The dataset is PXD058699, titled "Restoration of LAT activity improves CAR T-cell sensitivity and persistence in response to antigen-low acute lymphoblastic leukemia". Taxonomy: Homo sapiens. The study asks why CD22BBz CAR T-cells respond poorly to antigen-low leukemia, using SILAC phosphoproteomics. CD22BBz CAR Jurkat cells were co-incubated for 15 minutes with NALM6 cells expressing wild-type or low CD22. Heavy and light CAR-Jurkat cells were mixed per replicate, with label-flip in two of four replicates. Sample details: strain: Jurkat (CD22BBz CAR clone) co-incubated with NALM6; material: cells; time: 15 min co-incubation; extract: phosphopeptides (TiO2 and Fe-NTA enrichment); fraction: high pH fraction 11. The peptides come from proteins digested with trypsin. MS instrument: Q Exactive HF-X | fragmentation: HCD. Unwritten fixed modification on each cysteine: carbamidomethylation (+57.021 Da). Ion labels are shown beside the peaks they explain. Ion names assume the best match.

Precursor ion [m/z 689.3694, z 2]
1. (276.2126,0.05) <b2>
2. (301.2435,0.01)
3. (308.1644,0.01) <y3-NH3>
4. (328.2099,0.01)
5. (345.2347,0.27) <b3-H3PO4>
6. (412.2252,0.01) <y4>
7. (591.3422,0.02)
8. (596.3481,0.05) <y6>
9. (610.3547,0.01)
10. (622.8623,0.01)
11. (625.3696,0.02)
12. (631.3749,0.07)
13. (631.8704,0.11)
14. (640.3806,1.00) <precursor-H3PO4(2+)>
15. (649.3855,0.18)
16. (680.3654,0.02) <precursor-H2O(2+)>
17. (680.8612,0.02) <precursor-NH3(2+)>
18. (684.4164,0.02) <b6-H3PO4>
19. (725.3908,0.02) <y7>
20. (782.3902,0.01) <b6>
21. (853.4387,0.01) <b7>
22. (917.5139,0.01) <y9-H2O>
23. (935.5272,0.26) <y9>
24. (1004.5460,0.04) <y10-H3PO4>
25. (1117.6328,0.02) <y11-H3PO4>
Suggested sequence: R(+6.02)LS(+79.97)PLEALSSGR(+6.02) (near certain)
Modifications: a heavy SILAC label on R1, phosphorylation on S3 and a heavy SILAC label on R12; Theoretical neutral mass: 1376.7216 Da; Precursor error: +1.9 ppm; Intensity explained: 80%; Bond coverage: 6 of 11; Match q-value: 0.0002; From protein: WD repeat- and FYVE domain-containing protein 4 (WDFY4, Q6ZS81); Residues the ladder does not order: R1-L2, P4-L5, S9-R12